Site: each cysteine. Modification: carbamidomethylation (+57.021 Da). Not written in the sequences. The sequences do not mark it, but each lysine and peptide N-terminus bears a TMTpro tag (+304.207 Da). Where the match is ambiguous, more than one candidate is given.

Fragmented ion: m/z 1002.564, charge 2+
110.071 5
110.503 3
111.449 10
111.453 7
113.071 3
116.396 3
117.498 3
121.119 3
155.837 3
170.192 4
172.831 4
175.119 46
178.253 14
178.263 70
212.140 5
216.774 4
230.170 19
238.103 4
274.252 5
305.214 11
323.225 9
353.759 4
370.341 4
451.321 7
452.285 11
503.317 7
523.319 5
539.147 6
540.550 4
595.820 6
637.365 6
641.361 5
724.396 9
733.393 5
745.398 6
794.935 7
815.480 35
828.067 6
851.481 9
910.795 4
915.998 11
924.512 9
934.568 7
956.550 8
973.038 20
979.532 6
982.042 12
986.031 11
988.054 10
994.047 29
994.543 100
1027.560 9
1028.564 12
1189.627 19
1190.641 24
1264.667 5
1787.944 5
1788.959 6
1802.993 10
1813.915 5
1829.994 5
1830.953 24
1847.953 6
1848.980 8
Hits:
1. FANSPRPDLWVLER [90%]
Elemental formula: C86[13C]7H143N23[15N]2O24 | Calculated monoisotopic mass: 2003.0913 Da | Cleavages seen: 7 of 13 | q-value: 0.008 | Protein match: Laminin subunit alpha-5 (Lama5, Q61001) | Protein positions: 166-179 | Organism: Mus musculus | Measured neutral mass: 2003.113 Da | Residues the ladder does not order: P5-R6, P7-D8, L9-E13
Peak assignments:
  175.119 y1
  305.214 intact tag
  452.285 b1
  523.319 b2
  637.365 b3
  724.396 b4
  815.480 y6
  994.047 parent-NH3++
  1027.560 y8
  1028.564 y8 isotope
  1189.627 b8
  1829.994 b13

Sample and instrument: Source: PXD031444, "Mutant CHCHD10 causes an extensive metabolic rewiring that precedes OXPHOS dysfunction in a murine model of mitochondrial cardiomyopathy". The sample originates from Mus musculus. Experimental condition: material: heart. The peptides result from digestion with trypsin. Spectra were recorded on Orbitrap Fusion Lumos using HCD fragmentation.